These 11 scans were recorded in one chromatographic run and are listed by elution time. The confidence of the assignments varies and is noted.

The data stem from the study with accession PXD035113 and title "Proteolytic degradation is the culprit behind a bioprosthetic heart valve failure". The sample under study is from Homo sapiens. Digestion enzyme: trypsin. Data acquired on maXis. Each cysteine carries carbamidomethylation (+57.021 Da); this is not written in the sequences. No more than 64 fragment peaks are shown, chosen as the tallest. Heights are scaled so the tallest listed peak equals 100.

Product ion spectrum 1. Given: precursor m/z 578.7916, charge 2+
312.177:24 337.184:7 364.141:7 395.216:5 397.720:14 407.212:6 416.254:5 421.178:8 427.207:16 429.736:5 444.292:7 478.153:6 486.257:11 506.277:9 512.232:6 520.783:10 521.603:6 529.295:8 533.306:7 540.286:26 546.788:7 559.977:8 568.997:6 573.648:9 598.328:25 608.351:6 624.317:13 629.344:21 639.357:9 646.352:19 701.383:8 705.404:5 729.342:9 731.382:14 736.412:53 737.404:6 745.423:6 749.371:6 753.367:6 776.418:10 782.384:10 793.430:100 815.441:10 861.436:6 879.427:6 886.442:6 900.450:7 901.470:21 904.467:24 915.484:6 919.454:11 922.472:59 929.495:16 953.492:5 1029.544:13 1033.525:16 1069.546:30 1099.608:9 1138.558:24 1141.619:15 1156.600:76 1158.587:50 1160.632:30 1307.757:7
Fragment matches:
y2	312.177
b4	421.178
y3	427.207
y4	540.286
y5	639.357
y6	736.412
y7-NH3	776.418
y7	793.430
y8-H2O	904.467
y8	922.472
y9	1069.546
ID: SFEGPVLDHR
Confidence: near certain, 99%
Next best: none found
Bond coverage: 8 of 9 | From protein: Complement component C8 beta chain (C8B, P07358) | Residues: 185-194 | Order not shown by the fragments: H9-R10

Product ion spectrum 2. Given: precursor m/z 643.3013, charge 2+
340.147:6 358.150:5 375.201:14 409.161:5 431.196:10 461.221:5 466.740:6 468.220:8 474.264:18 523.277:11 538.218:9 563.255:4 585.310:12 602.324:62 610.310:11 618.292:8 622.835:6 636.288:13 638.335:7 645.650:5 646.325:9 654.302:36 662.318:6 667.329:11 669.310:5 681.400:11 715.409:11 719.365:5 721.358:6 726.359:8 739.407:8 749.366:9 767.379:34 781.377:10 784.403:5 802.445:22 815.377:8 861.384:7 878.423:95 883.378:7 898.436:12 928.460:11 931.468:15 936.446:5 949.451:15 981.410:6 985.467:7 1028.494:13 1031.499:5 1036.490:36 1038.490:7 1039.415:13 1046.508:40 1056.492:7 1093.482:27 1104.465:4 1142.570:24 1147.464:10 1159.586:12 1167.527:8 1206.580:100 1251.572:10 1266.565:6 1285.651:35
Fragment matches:
b5	468.220
b6-H2O	636.288
b6	654.302
b7-H2O	749.366
b7	767.379
b8	898.436
b9	985.467
a10	1028.494
b10-H2O	1038.490
b10	1056.492
ID: HTASAWLMSAPN
Confidence: likely, 70%
Next best: something unlisted - long shot, 30%

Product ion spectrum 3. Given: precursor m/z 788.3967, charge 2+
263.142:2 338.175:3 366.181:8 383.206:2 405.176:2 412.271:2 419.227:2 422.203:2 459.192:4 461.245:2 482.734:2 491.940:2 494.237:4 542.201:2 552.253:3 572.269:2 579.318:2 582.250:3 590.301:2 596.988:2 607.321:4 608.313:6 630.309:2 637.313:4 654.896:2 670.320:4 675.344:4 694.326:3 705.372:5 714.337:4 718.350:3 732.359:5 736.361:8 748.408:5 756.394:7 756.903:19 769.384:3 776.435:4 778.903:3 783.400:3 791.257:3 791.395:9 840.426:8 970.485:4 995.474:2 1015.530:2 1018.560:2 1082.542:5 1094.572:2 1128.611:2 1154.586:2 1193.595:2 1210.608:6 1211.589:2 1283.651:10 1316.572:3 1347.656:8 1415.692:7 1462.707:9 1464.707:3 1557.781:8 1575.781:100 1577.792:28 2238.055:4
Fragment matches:
b3	366.181
y6-H2O++	383.206
y3-NH3	405.176
int GLTF	419.227
y3	422.203
b4	494.237
y4-NH3	552.253
b5-NH3	590.301
b5	607.321
y5	670.320
b6-H2O	718.350
b6	736.361
precursor-CH4SO++	756.394
y6	783.400
y7	840.426
y9-CH4SO	1018.560
y9	1082.542
b10	1154.586
y10-NH3	1193.595
y10	1210.608
y11	1347.656
y12	1462.707
precursor	1575.781
ID: LN(deam)HQLEGLTFQM(ox)K
Confidence: near certain, 98%
Next best: none found
Bond coverage: 9 of 12 | From protein: Apolipoprotein A-IV (APOA4, P06727) | Residues: 234-246 | Order not shown by the fragments: T9-F10, Q11-K13

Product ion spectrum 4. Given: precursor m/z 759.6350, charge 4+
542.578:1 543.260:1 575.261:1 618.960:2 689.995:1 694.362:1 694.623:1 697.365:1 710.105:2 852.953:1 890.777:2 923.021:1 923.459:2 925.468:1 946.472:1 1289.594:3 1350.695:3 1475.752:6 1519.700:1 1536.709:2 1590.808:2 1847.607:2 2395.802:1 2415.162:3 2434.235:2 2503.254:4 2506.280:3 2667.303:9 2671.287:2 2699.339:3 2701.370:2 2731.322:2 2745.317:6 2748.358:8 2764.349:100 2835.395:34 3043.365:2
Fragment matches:
b18+++	689.995
y5	697.365
y12	1475.752
y13	1590.808
y20-H2O	2415.162
y22	2667.303
y23	2764.349
y24	2835.395
ID: SLAPYAQDTQEKLN(deam)HQLEGLTFQM(ox)KK
Confidence: toss-up, 45%
Next best: SLAPYAQ(deam)DTQEKLNHQLEGLTFQM(ox)KK - long shot, 5%; SLAPYAQDTQ(deam)EKLNHQLEGLTFQM(ox)KK - long shot, 5%; something unlisted - toss-up, 45%
The peaks do not settle the modification site.

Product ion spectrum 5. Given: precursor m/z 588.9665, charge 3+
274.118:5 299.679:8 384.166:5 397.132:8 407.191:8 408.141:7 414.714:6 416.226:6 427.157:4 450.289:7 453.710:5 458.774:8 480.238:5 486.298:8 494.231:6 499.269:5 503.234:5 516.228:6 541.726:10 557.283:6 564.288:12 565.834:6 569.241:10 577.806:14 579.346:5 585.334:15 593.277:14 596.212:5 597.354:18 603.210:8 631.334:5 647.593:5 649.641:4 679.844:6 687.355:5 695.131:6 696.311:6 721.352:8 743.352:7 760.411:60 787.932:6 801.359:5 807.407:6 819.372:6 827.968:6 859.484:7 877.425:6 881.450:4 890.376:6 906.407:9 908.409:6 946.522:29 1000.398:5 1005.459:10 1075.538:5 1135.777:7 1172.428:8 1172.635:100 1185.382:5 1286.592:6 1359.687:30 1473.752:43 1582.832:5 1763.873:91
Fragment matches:
b3	407.191
y3	450.289
b7++	453.710
b8-H2O++	494.231
b8++	503.234
y9-H2O++	577.806
y4-H2O	579.346
b4	593.277
y4	597.354
y10++	679.844
y5	760.411
b6-H2O	801.359
b6	819.372
y6	859.484
b7	906.407
y7	946.522
b8	1005.459
y8	1075.538
ID: YKN(deam)WPESVYFFKR
Confidence: very likely, 90%
Next best: none found
Bond coverage: 8 of 12 | From protein: Proteoglycan 4 (PRG4, Q92954) | Residues: 1252-1264 | Order not shown by the fragments: Y1-N3, F11-R13

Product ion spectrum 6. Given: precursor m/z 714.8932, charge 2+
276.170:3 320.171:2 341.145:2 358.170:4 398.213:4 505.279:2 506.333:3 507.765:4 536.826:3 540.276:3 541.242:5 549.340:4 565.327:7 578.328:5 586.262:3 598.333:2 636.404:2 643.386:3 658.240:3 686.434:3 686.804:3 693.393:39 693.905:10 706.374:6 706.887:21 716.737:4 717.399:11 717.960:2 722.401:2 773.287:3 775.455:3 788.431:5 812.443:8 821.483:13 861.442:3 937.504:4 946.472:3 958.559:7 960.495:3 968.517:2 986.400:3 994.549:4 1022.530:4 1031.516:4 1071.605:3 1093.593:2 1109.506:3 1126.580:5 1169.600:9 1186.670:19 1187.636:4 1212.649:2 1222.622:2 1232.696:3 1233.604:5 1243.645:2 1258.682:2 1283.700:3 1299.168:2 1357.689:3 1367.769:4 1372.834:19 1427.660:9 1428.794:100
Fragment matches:
b3-NH3	341.145
b3	358.170
y4	506.333
precursor-NH3++	706.374
y7	821.483
b9	1022.530
y9	1071.605
b10	1169.600
y10	1186.670
precursor	1428.794
ID: (carb)-AKDLHLSDVFLK
Confidence: long shot, 35%
Next best: something unlisted - likely, 65%

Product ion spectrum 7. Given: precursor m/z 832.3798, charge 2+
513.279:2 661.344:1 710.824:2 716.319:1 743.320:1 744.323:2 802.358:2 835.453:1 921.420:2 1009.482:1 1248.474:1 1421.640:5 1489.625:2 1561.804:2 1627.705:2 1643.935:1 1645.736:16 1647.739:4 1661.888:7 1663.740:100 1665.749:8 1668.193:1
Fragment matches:
y4-NH3	513.279
y5	661.344
y7-NH3	921.420
y8	1009.482
b11	1248.474
b13	1489.625
precursor	1663.740
ID: AGDFLEANYMNLQR plus a sodium ion in place of a proton (+21.982 Da), site not determined
Confidence: toss-up, 40%
Next best: something unlisted - toss-up, 60%

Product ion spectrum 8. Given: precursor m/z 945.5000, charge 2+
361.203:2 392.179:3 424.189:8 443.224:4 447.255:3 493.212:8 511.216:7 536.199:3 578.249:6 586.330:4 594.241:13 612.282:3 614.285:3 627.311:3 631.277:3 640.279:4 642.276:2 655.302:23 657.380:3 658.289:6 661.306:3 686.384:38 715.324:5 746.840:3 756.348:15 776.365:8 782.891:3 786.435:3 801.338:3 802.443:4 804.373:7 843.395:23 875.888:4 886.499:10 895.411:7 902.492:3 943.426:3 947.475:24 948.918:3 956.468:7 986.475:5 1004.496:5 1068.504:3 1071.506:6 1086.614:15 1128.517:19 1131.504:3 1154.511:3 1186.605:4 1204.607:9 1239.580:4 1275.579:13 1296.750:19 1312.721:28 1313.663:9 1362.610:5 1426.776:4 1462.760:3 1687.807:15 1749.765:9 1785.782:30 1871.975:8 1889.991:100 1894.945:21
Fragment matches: -
ID: unknown

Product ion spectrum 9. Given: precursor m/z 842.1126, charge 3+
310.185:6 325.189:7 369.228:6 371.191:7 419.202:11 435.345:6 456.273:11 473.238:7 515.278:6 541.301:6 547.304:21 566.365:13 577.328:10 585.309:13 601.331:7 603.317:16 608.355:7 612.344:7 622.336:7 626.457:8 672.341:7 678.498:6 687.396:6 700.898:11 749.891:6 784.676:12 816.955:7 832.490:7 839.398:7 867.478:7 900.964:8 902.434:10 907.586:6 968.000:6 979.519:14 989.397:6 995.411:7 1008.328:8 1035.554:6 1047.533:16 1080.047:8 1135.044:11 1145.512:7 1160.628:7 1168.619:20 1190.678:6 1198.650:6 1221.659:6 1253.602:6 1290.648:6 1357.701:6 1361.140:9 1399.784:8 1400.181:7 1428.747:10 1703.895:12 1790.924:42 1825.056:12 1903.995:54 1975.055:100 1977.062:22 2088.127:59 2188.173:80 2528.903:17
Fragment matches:
y4	547.304
b6-H2O	603.317
y18-NH3++	979.519
y19-H2O++	1035.554
y21++	1168.619
y10	1198.650
b12-H2O	1221.659
y15	1703.895
y16	1790.924
y17	1903.995
y18	1975.055
y19	2088.127
ID: STFTLAISAYALSLGDKTHPQFR
Confidence: likely, 80%
Next best: something unlisted - long shot, 20%

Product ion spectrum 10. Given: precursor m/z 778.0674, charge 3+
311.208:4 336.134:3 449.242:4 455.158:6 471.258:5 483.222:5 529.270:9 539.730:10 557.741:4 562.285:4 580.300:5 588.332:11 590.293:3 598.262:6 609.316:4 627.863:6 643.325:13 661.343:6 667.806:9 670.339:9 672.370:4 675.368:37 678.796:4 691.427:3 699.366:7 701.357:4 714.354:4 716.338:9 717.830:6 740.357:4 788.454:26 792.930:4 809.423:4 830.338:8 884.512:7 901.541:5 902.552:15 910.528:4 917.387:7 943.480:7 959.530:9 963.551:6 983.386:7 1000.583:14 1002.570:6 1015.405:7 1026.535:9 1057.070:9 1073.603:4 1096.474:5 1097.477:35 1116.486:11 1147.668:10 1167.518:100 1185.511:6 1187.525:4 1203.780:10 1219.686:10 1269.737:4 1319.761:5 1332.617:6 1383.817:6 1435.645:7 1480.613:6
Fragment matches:
b4	455.158
b10++	557.741
y5	588.332
y6	675.368
b13++	716.338
y7	788.454
y8-NH3	884.512
y8	901.541
b10-H2O	1096.474
b10-NH3	1097.477
y10	1147.668
b11-H2O	1167.518
b11	1185.511
y12	1319.761
ID: N(-nh3)NNEKDMALTAFVLISLQEAK
Confidence: long shot, 10%
Next best: NN(-nh3)NEKDMALTAFVLISLQEAK - long shot, 10%; NNN(-nh3)EKDMALTAFVLISLQEAK - long shot, 10%; something unlisted - likely, 70%
The peaks do not settle the modification site.

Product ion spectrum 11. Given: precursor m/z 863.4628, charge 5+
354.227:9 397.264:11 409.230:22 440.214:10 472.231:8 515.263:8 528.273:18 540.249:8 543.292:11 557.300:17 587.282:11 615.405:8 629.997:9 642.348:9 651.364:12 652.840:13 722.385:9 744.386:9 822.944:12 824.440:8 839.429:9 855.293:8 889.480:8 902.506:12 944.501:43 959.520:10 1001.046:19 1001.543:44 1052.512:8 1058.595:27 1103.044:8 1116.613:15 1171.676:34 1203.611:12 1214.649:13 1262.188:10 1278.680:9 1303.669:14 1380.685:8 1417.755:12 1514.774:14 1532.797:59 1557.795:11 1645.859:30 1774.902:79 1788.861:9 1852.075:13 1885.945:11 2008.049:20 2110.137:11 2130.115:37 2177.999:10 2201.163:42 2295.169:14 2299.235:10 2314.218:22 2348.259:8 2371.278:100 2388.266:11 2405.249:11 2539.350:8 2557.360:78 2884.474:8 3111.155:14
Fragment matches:
y3	409.230
int QSLW	515.263
y16+++	629.997
y5-NH3	642.348
y11++	652.840
y16++	944.501
y17++	1001.046
y17++ M+1	1001.543
y9	1116.613
y10	1203.611
y12	1417.755
y13-H2O	1514.774
y13	1532.797
y14	1645.859
y15	1774.902
y18	2130.115
y19	2201.163
b21-H2O	2295.169
y20	2314.218
y21	2371.278
b23	2539.350
y22	2557.360
ID: LFLKDNGLVGIEEQSLWGLAELLELDLTSN(deam)QLTHLPHR
Confidence: toss-up, 60%
Next best: LFLKDNGLVGIEEQSLWGLAELLELDLTSNQ(deam)LTHLPHR - long shot, 20%; something unlisted - long shot, 20%
The peaks do not settle the modification site.